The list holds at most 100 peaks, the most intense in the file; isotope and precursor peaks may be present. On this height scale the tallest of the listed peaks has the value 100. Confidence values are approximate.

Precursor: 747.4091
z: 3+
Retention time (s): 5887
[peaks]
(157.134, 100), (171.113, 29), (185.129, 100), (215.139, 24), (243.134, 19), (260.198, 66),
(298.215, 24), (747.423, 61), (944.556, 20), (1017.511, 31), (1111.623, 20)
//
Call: ALIEQLDADAQKALEANSVLK (60%)
Peak annotations: 185.129 is b_2, 157.134 is a_2, 260.198 is y_2, 215.139 is y_4-NH3²⁺, 298.215 is b_3, 944.556 is y_9, 243.134 is int IE

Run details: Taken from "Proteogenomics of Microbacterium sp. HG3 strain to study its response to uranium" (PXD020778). organism=Microbacterium sp. Conditions of this sample: strain: HG3. Proteins were cut into peptides with trypsin. Mass spectrometer: Q Exactive HF.